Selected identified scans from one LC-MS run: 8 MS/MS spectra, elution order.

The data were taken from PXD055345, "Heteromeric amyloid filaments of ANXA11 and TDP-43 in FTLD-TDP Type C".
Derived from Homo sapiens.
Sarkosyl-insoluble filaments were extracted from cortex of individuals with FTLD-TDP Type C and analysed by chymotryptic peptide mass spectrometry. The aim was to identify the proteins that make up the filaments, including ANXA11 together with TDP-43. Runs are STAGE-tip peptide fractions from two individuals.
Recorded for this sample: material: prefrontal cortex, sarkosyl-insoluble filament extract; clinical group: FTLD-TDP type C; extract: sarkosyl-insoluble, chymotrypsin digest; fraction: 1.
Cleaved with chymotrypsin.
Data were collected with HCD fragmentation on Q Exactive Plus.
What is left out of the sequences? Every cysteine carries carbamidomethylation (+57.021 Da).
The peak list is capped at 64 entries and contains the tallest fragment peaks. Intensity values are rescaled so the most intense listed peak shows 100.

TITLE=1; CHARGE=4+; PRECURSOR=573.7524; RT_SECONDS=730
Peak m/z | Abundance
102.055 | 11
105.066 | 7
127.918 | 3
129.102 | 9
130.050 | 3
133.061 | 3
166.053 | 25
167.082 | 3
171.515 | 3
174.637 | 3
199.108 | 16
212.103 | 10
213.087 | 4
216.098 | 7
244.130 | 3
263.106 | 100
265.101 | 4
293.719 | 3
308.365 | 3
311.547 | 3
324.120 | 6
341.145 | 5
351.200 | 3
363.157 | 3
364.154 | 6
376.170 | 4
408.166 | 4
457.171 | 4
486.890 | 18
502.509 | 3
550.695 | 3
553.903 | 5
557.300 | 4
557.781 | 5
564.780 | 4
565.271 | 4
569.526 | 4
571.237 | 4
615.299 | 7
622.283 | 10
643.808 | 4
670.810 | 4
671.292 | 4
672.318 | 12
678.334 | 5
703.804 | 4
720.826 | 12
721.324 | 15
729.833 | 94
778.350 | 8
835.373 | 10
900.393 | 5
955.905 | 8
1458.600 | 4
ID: SQDNRKKEQDGGDPNEETPM[Oxidation] selected as M+1 (98%)
Calculated monoisotopic mass: 2289.9768 Da
Cleavages seen: 10 of 19
From protein: P2Y purinoceptor 12 (P2RY12, Q9H244)
Residues whose order the peaks leave open: S1-Q2, D3-Q9, P14-N15
Annotation: imm. E 102.055 | y1 166.053 | y2-CH4SO 199.108 | internal-PN 212.103 | internal-DP 213.087 | b2 216.098 | y2 263.106 | internal-PNE 341.145 | y3 364.154 | b13+++ 486.890 | b9++ 557.781 | internal-PNEET 571.237 | b10++ 615.299 | b11++ 643.808 | b12++ 672.318 | b13-H2O++ 720.826 | b13-NH3++ 721.324 | b13++ 729.833 | b15++ 835.373 | b17-NH3++ 955.905

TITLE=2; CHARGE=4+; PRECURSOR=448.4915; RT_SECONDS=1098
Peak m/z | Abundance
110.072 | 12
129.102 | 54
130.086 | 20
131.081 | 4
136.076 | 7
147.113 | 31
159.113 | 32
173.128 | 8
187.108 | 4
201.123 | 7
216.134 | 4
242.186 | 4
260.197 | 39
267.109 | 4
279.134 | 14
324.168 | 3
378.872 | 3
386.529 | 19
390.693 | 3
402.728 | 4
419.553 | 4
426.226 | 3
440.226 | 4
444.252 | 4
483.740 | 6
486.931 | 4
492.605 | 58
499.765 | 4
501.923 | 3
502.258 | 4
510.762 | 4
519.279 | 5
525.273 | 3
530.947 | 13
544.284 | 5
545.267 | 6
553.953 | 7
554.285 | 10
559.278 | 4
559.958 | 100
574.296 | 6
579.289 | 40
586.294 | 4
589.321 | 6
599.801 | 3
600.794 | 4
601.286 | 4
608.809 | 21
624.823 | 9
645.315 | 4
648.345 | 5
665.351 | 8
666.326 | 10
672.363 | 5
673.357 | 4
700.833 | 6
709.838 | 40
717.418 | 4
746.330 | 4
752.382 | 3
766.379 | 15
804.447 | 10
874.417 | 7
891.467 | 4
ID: ISDIRNCKSKEAEIK (99%)
Calculated monoisotopic mass: 1789.9356 Da
Cleavages seen: 8 of 14
Residues whose order the peaks leave open: I4-K8, E11-E13
Annotation: y1-H2O 129.102 | y1-NH3 130.086 | y1 147.113 | a2 173.128 | b2 201.123 | internal-KS 216.134 | y2-H2O 242.186 | y2 260.197 | y7++ 402.728 | y12+++ 492.605 | y13+++ 530.947 | internal-RNCK 559.278 | y14+++ 559.958 | y5 589.321 | y6 717.418 | b13++ 766.379 | y7 804.447

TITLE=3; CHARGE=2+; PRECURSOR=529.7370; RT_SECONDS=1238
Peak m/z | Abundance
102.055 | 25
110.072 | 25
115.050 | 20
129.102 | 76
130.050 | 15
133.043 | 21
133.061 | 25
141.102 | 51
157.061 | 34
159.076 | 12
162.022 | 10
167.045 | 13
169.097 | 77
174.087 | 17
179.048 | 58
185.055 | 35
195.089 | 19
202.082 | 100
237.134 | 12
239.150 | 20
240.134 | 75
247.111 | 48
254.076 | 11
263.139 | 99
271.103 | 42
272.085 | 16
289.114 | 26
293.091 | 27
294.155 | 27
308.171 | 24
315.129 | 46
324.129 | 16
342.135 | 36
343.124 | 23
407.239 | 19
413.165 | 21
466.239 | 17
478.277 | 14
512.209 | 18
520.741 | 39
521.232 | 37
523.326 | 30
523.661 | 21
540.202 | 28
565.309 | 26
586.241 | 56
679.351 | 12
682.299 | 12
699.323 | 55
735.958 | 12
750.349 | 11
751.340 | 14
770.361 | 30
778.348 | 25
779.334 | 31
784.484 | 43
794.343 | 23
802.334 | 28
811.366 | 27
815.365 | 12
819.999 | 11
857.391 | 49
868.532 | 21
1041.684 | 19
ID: SNSALGHVNC (99%)
Calculated monoisotopic mass: 1057.4611 Da
Cleavages seen: 6 of 9
From protein: Reticulon-4 (RTN4, Q9NQC3)
Residues whose order the peaks leave open: S1-N2, G6-V8
Annotation: imm. H 110.072 | imm. C(cam) 133.043 | a2 174.087 | y1 179.048 | b2-NH3 185.055 | b2 202.082 | b3-H2O 271.103 | b3-NH3 272.085 | b3 289.114 | y2 293.091 | internal-GHV 294.155 | internal-LGH 308.171 | b4-NH3 343.124 | internal-LGHV 407.239 | y5 586.241 | y6-NH3 682.299 | y6 699.323 | y7 770.361 | y8 857.391

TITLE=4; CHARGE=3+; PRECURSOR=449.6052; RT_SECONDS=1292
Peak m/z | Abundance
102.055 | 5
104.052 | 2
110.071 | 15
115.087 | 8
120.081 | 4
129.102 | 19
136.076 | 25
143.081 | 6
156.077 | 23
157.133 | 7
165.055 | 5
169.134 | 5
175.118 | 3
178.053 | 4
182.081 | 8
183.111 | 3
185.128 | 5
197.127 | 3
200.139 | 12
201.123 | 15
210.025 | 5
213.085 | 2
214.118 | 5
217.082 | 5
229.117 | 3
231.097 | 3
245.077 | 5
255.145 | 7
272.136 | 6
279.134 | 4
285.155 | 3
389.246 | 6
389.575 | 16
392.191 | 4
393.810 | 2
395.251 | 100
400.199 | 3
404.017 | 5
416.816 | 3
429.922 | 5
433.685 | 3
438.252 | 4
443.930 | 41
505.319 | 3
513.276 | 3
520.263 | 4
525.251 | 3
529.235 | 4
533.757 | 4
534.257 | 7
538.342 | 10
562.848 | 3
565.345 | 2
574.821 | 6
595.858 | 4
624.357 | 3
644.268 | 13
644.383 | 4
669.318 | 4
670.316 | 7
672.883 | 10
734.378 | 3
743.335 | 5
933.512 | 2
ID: RDQIIRVKRY (98%)
Calculated monoisotopic mass: 1345.7943 Da
Cleavages seen: 7 of 9
Residues whose order the peaks leave open: I5-R6, V7-K8
Annotation: imm. Y 136.076 | y1 182.081 | b2 272.136 | b3 400.199 | parent-NH3+++ 443.930 | b8++ 505.319 | b4 513.276 | y8++ 538.342 | y4 565.345 | y9++ 595.858

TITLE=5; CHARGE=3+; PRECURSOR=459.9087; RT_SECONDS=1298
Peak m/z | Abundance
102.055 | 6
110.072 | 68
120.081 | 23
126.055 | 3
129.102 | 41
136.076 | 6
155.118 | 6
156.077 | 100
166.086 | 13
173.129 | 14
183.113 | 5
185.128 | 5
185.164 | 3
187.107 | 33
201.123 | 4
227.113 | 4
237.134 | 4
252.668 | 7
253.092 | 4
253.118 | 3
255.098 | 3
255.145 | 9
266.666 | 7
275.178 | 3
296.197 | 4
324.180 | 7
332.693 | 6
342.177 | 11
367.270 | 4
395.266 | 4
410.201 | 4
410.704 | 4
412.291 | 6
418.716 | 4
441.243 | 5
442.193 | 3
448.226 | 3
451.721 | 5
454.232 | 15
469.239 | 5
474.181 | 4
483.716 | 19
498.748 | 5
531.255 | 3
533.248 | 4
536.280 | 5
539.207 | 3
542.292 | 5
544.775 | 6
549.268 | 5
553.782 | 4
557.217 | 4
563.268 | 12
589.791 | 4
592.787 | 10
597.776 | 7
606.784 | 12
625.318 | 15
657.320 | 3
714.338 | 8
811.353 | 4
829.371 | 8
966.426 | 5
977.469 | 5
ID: KALVHDGDTVSVH (99%)
Calculated monoisotopic mass: 1376.7048 Da
Cleavages seen: 12 of 12
Residues whose order the peaks leave open: none
Annotation: imm. H 110.072 | y1 156.077 | internal-TV-CO 173.129 | b2-NH3 183.113 | internal-AL 185.128 | internal-VS 187.107 | internal-TV 201.123 | y2-H2O 237.134 | internal-HD 253.092 | y2 255.145 | b5-NH3++ 266.666 | b5++ 275.178 | b3-NH3 296.197 | b6-NH3++ 324.180 | b6++ 332.693 | y3 342.177 | b4-NH3 395.266 | b8-NH3++ 410.201 | b4 412.291 | b8++ 418.716 | y4 441.243 | parent-NH3+++ 454.232 | b9++ 469.239 | y9++ 483.716 | y10++ 533.248 | y5 542.292 | b11-NH3++ 553.782 | y11++ 589.791 | y12++ 625.318 | y6 657.320 | y7 714.338 | y8-H2O 811.353 | y8 829.371 | y9 966.426

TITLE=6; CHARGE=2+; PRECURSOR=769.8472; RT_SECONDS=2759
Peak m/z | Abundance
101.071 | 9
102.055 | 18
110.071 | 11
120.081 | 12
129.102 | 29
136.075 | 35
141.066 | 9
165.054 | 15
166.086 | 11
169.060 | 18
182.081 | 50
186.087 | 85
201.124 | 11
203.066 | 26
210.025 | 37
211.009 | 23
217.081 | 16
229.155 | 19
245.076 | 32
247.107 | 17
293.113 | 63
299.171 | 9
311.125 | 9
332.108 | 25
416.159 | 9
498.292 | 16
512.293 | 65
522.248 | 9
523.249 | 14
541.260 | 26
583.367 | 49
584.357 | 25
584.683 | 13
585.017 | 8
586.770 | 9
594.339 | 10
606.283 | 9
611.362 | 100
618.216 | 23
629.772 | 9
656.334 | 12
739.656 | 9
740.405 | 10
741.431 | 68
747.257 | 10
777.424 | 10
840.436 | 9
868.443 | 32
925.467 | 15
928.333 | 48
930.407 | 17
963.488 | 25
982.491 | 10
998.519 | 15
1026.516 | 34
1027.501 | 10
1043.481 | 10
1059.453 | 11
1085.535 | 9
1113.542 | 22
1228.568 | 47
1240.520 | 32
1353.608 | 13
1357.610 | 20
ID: ANLGRVPCGTSDEY (99%)
Calculated monoisotopic mass: 1537.6831 Da
Cleavages seen: 10 of 13
From protein: AP-3 complex subunit beta-2 (AP3B2, Q13367)
Residues whose order the peaks leave open: A1-N2, G4-R5, P7-C8
Annotation: imm. E 102.055 | imm. Y 136.075 | b2-NH3 169.060 | y1 182.081 | b2 186.087 | internal-SD 203.066 | internal-DE-CO 217.081 | internal-DE 245.076 | y2-H2O 293.113 | b3 299.171 | y2 311.125 | internal-SDE 332.108 | internal-PCGT 416.159 | b5 512.293 | a6 583.367 | b6-NH3 594.339 | b12-NH3++ 606.283 | b6 611.362 | internal-PCGTSD 618.216 | b8 868.443 | b9 925.467 | y8 928.333 | a10 998.519 | b10 1026.516 | b11 1113.542 | b12 1228.568 | y11 1240.520 | y12 1353.608 | b13 1357.610

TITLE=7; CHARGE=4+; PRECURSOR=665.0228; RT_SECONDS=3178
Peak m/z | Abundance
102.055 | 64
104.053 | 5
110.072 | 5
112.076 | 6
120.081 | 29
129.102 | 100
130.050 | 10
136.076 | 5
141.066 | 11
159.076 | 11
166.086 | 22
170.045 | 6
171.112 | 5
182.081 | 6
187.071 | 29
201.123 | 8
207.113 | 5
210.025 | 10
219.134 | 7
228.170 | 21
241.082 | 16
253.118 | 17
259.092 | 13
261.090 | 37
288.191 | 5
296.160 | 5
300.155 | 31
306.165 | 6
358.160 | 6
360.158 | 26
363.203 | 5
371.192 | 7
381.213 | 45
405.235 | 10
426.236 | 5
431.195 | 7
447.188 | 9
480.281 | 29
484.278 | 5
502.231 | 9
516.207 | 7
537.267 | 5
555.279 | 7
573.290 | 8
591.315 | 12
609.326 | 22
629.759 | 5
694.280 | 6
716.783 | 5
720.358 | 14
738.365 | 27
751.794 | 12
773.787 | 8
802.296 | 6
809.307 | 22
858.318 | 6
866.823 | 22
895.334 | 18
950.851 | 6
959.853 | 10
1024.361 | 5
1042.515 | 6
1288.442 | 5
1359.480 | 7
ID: ADIMAKSCHDEEDDDGEEEVKSF selected as M+1 (99%)
Calculated monoisotopic mass: 2655.0589 Da
Cleavages seen: 16 of 22
From protein: Ryanodine receptor 2 (RYR2, Q92736)
Residues whose order the peaks leave open: A1-D2, K6-E11
Annotation: imm. E 102.055 | imm. M 104.053 | imm. H 110.072 | imm. F 120.081 | a2 159.076 | y1 166.086 | b2 187.071 | internal-VK 228.170 | internal-EE-H2O 241.082 | y2 253.118 | internal-EE 259.092 | y5-H2O++ 296.160 | b3 300.155 | internal-EEV 358.160 | internal-DIM 360.158 | y3-H2O 363.203 | y3 381.213 | b4 431.195 | y4 480.281 | b5 502.231 | y5-H2O 591.315 | y5 609.326 | b11++ 629.759 | b12++ 694.280 | y6-H2O 720.358 | y6 738.365 | b13++ 751.794 | b14++ 809.307 | b15-NH3++ 858.318 | b15++ 866.823 | b16++ 895.334 | b17-H2O++ 950.851 | b17++ 959.853

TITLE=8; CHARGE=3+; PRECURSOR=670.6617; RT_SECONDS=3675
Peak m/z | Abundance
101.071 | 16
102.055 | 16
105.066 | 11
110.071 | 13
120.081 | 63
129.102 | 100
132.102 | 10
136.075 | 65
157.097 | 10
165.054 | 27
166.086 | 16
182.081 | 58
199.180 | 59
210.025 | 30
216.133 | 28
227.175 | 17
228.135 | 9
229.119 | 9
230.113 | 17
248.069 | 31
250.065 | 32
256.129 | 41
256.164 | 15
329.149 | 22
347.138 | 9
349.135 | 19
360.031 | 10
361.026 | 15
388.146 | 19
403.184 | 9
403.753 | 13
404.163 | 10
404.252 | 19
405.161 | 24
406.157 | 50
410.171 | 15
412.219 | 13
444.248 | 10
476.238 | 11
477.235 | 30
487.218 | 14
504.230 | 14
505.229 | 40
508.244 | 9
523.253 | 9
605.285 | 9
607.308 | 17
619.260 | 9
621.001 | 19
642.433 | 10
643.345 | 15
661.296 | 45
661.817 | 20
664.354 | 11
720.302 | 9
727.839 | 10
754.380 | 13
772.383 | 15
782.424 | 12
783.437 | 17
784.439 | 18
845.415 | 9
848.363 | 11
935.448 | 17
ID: LIKNCSETQYESKVFY selected as M+1 (90%)
Calculated monoisotopic mass: 2007.9612 Da
Cleavages seen: 7 of 15
From protein: 14-3-3 protein gamma (YWHAG, P61981)
Residues whose order the peaks leave open: K3-E7, T8-Q9, S12-V14
Annotation: imm. Q 101.071 | imm. E 102.055 | imm. F 120.081 | imm. Y 136.075 | y1 182.081 | a2 199.180 | b2 227.175 | y2 329.149 | y8-H2O++ 523.253 | y5 643.345 | y6-H2O 754.380 | y6 772.383 | b7 845.415 | y7 935.448